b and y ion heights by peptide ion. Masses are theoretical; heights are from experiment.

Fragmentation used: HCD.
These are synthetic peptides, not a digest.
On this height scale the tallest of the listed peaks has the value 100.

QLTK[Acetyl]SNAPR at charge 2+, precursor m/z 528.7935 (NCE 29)
175.12 5 y1
242.15 16 b2
272.17 32 y2
343.21 19 y3
357.69 13 b6^2
408.22 31 y7^2
457.25 24 y4
464.76 2 y8^2
544.28 100 y5
714.38 33 b6
815.44 83 y7
928.52 8 y8

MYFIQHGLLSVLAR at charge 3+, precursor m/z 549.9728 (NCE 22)
295.11 15 b2
329.72 2 y6^2
359.24 4 y3
442.18 3 b3
458.31 3 y4
483.30 3 y9^2
495.75 4 b8^2
545.34 11 y5
547.33 5 y10^2
552.29 3 b9^2
595.80 1 b10^2
603.87 13 y11^2
658.42 6 y6
677.40 100 y12^2
758.94 40 y13^2
828.53 2 y8
965.59 2 y9
990.49 3 b8

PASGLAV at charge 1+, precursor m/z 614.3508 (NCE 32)
169.10 12 b2
189.12 18 y2
256.13 34 b3
313.15 87 b4
359.23 6 y4
426.23 100 b5
497.27 62 b6

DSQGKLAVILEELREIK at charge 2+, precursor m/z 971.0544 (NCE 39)
147.11 16 y1
203.07 18 b2
260.20 10 y2
331.12 19 b3
388.15 54 b4
389.24 6 y3
400.22 5 b8^2
516.24 18 b5
545.34 14 y4
629.33 65 b6
658.42 55 y5
700.36 31 b7
777.48 4 y13^2
787.47 28 y6
799.43 8 b8
912.51 3 b9
913.54 4 y16^2
916.51 34 y7
1025.60 8 b10
1029.59 67 y8
1142.68 100 y9
1241.75 69 y10
1312.78 94 y11
1425.87 51 y12

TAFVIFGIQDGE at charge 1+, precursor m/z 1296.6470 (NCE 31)
173.09 7 b2
320.16 86 b3
419.23 100 b4
448.17 29 y4
532.31 35 b5
561.25 25 y5
679.38 7 b6
736.40 36 b7
765.34 24 y7
878.43 12 y8

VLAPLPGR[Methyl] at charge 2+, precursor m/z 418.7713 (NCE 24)
213.16 70 b2
228.65 2 y4^2
277.18 49 y5^2
284.20 20 b3
312.70 35 y6^2
343.21 25 y3
369.24 1 y7^2
456.29 8 y4
553.35 100 y5
624.38 65 y6
737.47 4 y7

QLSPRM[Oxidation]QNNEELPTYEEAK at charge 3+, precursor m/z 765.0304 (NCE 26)
218.15 6 y2
242.15 17 b2
329.18 6 b3
347.19 2 y3
419.20 29 y7^2
475.75 6 y8^2
476.24 4 y4
607.78 8 b10^2
639.30 4 y5
672.30 19 b11^2
728.85 10 b12^2
740.35 4 y6
837.40 100 y7
950.48 21 y8
982.95 19 y16^2
1026.47 48 y17^2
1079.53 17 y9
1083.01 4 y18^2
1208.57 6 y10

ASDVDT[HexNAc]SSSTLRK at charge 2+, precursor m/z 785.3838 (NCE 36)
147.11 5 y1
159.08 13 b2
274.10 100 b3
303.21 13 y2
373.17 14 b4
389.72 1 y7^2
416.30 13 y3
488.20 13 b5
517.35 15 y4
604.38 27 y5
648.84 7 y10^2
691.41 53 y6
778.44 78 y7
1082.57 8 y8
1197.60 13 y9

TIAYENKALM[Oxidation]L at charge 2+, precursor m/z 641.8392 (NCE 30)
132.10 5 y1
215.14 100 b2
279.14 19 y2
286.18 36 b3
392.22 3 y3
449.24 3 b4
499.25 2 y8^2
502.77 5 b9^2
591.35 8 y5
705.40 16 y6
820.42 2 b7
834.44 23 y7
891.46 8 b8
997.50 26 y8
1004.54 20 b9
1068.54 59 y9
1151.58 1 b10

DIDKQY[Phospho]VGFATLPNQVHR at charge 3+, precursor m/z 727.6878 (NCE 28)
175.12 5 y1
229.12 2 b2
312.18 5 y2
375.70 32 y6^2
411.25 3 y3
432.25 5 y7^2
482.77 3 y8^2
500.21 4 b8^2
518.29 2 y9^2
539.30 2 y4
573.75 9 b9^2
609.27 7 b10^2
653.35 5 y5
659.79 7 b11^2
750.40 100 y6
843.33 6 b6
863.48 11 y7
942.40 10 b7
964.53 15 y8
999.42 15 b8
1035.57 4 y9
1146.49 7 b9
1217.52 5 b10
1318.57 4 b11
1431.66 2 b12

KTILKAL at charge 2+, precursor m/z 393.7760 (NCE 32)
132.10 59 y1
203.14 33 y2
230.15 11 b2
328.23 33 b6^2
331.23 100 y3
343.23 11 b3
444.32 48 y4
456.32 33 b4
557.40 22 y5
584.41 15 b5
655.45 7 b6
658.45 33 y6